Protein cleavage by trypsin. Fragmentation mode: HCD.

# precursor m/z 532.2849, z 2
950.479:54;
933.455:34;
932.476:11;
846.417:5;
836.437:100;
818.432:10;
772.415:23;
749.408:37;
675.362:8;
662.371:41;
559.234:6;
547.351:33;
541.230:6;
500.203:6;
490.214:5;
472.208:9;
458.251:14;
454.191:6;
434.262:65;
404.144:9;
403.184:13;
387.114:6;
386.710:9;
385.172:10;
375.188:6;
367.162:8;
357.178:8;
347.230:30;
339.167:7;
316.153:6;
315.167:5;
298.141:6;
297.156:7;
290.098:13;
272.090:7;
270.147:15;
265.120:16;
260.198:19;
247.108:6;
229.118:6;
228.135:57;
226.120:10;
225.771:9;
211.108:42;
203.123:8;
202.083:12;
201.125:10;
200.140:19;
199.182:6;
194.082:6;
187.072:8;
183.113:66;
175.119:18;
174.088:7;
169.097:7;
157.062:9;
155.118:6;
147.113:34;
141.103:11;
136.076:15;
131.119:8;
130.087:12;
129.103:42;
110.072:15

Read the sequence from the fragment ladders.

The 2+ precursor at m/z 532.2849 corresponds to a neutral mass of 1062.555 Da.

y fragments, read from the C-terminus, starting with one water and one proton (19.018):
y1 147.113: +128.095 = K
y2 260.198: +113.085 = L/I
y3 347.230: +87.032 = S
y4 434.262: +87.032 = S
y5 547.351: +113.089 = L/I
y6 662.371: +115.020 = D
y7 749.408: +87.037 = S
y8 836.437: +87.029 = S
y9 950.479: +114.042 = N
Gap between the last y ion and the whole peptide (MH+): 113.08 = L/I

b ladder, read from the N-terminal end, beginning with a proton (1.007):
b2 228.135: +227.128 = possibly A + R, or L/I + N, or Q + V (order not shown)
b3 315.167: +87.032 = S

Peptide matched to the spectrum: LNSSDISSLK, computed mass 1062.556 Da. The ladders do not distinguish L from I.

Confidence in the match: secure, 99%
Matched peaks:
* 129.103 = y1-H2O
* 130.087 = y1-NH3
* 147.113 = y1
* 174.088 = int NS-CO
* 183.113 = int IS-H2O
* 200.140 = a2
* 201.125 = int IS
* 202.083 = int NS
* 211.108 = b2-NH3
* 228.135 = b2
* 229.118 = int DI
* 260.198 = y2
* 272.090 = int SSD-H2O
* 290.098 = int SSD
* 297.156 = b3-H2O
* 298.141 = b3-NH3
* 315.167 = b3
* 316.153 = int SDI
* 347.230 = y3
* 385.172 = b4-NH3
* 403.184 = int SSDI
* 404.144 = int NSSD
* 434.262 = y4
* 500.203 = b5-NH3
* 547.351 = y5
* 662.371 = y6
* 749.408 = y7
* 818.432 = y8-H2O
* 836.437 = y8
* 932.476 = y9-H2O
* 933.455 = y9-NH3
* 950.479 = y9